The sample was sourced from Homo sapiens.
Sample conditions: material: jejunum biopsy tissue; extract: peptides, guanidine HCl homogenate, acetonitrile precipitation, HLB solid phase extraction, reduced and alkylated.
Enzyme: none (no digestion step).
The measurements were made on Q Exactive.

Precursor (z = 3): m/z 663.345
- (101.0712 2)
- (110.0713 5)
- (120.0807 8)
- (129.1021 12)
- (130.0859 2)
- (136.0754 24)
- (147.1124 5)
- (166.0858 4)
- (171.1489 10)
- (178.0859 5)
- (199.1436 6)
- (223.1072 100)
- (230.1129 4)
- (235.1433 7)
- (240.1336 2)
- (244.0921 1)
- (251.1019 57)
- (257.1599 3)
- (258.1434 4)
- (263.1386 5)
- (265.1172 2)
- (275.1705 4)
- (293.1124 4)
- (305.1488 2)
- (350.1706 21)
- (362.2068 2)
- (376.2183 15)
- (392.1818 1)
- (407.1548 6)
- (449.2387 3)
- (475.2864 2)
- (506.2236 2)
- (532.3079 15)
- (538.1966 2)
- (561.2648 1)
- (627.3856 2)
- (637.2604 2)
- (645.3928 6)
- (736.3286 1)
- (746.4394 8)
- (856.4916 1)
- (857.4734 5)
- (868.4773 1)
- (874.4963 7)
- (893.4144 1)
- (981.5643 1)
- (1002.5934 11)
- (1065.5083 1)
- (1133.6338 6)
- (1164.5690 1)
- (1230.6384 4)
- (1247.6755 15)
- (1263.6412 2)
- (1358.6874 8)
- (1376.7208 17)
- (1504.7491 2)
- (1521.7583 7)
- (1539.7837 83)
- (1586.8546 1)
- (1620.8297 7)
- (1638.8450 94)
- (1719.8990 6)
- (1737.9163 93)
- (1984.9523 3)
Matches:
* SYVVYENMKQTLGVTQK (99%)
Modifications: none
Elemental formula: C88H142N22O28S
Monoisotopic mass: 1987.0085 Da
Matched intensity: 93%
Cleavages seen: 15 of 16
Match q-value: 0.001
Neutral mass: 1987.013 Da
Fragment assignments:
a2 223.1072
y14 1638.8450
y15 1737.9163
y13 1539.7837
b2 251.1019
imm(Y) 136.0754
b3 350.1706
y12 1376.7208
y5 532.3079
y11 1247.6755
y3 376.2183
y1-18 129.1021
y9 1002.5934
internal-VV-28 171.1489
y7 746.4394
y14-18 1620.8297
internal-YV-28 235.1433
y8 874.4963
y13-18 1521.7583
y15-18 1719.8990
internal-VV 199.1436
y6 645.3928
internal-YEN 407.1548
y10 1133.6338
y1 147.1124
internal-YV 263.1386
y8-17 857.4734
y2-17 258.1434
y2 275.1705
internal-QT 230.1129
internal-YE 293.1124
y11-17 1230.6384
b4 449.2387
y2-18 257.1599
y4 475.2864
y1-17 130.0859
internal-YE-28 265.1172
imm(Q) 101.0712
y6-18 627.3856
internal-YVV 362.2068
internal-VYEN 506.2236
internal-YENM 538.1966
y8-18 856.4916
internal-EN 244.0921
internal-VYE 392.1818